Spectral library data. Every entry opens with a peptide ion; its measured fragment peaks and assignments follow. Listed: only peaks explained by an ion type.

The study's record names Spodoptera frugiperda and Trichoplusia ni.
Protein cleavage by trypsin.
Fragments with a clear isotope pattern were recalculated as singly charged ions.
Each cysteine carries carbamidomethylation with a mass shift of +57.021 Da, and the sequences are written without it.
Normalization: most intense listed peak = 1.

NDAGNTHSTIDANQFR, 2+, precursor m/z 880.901
175.119 Th / 0.08 <y1>
230.077 Th / 0.25 <b2>
301.115 Th / 0.08 <b3>
564.292 Th / 0.06 <y4>
635.326 Th / 0.46 <y5>
710.290 Th / 0.04 <b7>
750.353 Th / 0.21 <y6>
757.850 Th / 0.06 <y14-NH3++>
797.325 Th / 0.05 <b8>
863.438 Th / 0.19 <y7>
871.902 Th / 0.06 <prec-H2O++>
872.396 Th / 0.24 <prec-NH3++>
964.488 Th / 0.39 <y8>
1051.518 Th / 1.00 <y9>
1188.597 Th / 0.29 <y10>
1531.730 Th / 0.15 <y14>
Conf.: 0.99

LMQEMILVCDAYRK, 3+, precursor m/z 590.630
136.076 Th / 0.18 <immonium Y>
147.113 Th / 0.09 <y1>
217.137 Th / 0.82 <a2>
245.132 Th / 0.16 <b2>
389.147 Th / 0.36 <int(MQE)>
485.205 Th / 0.16 <b4-NH3>
634.827 Th / 0.14 <y10++>
652.340 Th / 0.20 <y5>
754.377 Th / 0.39 <y12-H2O++>
812.374 Th / 0.95 <y6>
911.441 Th / 1.00 <y7>
1024.539 Th / 0.81 <y8>
1137.600 Th / 0.21 <y9>
1508.729 Th / 0.36 <y12-NH3>
1525.758 Th / 0.31 <y12>
Conf.: 0.99

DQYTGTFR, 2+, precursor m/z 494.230
136.076 Th / 0.09 <immonium Y>
175.119 Th / 0.07 <y1>
216.097 Th / 0.02 <a2>
226.081 Th / 0.08 <b2-H2O>
227.066 Th / 0.13 <b2-NH3>
244.093 Th / 0.41 <b2>
265.119 Th / 0.02 <int(YT)>
305.161 Th / 0.03 <y2-NH3>
423.235 Th / 0.04 <y3>
480.257 Th / 0.29 <y4>
581.305 Th / 0.49 <y5>
744.368 Th / 1.00 <y6>
Conf.: 0.99

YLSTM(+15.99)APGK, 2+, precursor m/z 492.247
129.102 Th / 0.03 <y1-H2O>
136.076 Th / 0.84 <immonium Y>
147.113 Th / 0.03 <y1>
169.098 Th / 0.01 <int(AP)>
204.134 Th / 0.06 <y2>
249.160 Th / 0.78 <a2>
277.155 Th / 0.13 <b2>
283.178 Th / 0.05 <y3-H2O>
301.187 Th / 0.48 <y3>
318.111 Th / 0.01 <int(STM(+15.99)-H2O)>
336.122 Th / 0.04 <int(STM(+15.99))>
372.224 Th / 0.11 <y4>
407.161 Th / 0.05 <int(STM(+15.99)A)>
455.261 Th / 0.03 <y5-CH4SO>
519.258 Th / 0.05 <y5>
556.310 Th / 0.03 <y6-CH4SO>
620.305 Th / 0.11 <y6>
643.343 Th / 0.40 <y7-CH4SO>
689.327 Th / 0.05 <y7-H2O>
707.340 Th / 1.00 <y7>
756.426 Th / 0.08 <y8-CH4SO>
802.411 Th / 0.03 <y8-H2O>
820.421 Th / 0.16 <y8>
Conf.: 0.99